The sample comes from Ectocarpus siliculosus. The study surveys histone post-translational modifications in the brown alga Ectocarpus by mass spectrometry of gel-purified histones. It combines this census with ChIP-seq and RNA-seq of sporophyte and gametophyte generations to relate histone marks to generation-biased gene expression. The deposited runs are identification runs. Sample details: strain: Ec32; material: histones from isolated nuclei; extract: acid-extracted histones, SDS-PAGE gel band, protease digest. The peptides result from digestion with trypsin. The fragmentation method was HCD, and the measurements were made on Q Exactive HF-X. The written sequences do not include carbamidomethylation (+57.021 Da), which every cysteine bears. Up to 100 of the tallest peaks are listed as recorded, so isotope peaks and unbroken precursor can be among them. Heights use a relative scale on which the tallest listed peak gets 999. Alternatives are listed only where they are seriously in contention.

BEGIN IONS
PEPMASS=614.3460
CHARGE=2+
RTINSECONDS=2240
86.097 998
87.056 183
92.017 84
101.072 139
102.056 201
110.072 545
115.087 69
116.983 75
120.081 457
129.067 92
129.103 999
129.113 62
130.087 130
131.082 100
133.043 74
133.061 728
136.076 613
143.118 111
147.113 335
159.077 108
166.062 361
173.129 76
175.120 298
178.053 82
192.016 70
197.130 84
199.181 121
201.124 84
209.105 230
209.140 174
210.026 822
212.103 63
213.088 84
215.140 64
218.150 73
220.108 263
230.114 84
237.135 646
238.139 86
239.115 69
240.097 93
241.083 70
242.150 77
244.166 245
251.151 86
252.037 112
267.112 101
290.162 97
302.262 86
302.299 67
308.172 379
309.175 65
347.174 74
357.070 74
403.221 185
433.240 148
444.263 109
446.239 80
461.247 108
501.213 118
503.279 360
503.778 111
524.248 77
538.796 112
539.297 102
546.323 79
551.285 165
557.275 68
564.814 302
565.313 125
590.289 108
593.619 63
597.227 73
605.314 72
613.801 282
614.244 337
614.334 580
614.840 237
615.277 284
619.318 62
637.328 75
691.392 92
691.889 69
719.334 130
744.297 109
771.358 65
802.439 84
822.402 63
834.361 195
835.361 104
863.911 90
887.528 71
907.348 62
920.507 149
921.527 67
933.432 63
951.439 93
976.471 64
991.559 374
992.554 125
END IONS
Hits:
- VHAFQVITNAK, confident
PTMs: none; Calculated mass: 1226.6772 Da; Intensity explained: 37%; Cleavages seen: 7 of 10; From protein: Mitogen-activated protein kinase (MAPK, D8LNL4); Species: Ectocarpus siliculosus; Precursor neutral mass: 1226.677 Da
Marked peaks: y1 +K 147.113 | y2 +A 218.150 | y4 +TN 433.240 | y5 +I 546.323 | y9 991.559 | y10²⁺ +H 564.814 | b2 +VH 237.135 | b3 +A 308.172 | y1-H2O 129.103 | y1-NH3 130.087 | y2-NH3 201.124 | b3-H2O 290.162 | a2 209.140 | int AFQ 347.174 | int AFQV 446.239 | immonium L/I 86.097 | immonium N 87.056 | immonium Q 101.072 | immonium H 110.072 | immonium F 120.081 | b2 M+1 238.139 | b3 M+1 309.175 | y10²⁺ M+1 565.313 | y9 M+1 992.554
Probable second peptide in the scan: THNDEFYVDEEGQTR, charge 3, m/z 613.93; its peaks: y1 175.120 | b2 239.115 | y4 461.247 | y5 590.289 | b5 597.227 | y6 719.334 | b6 744.297 | y7 834.361 | y8 933.432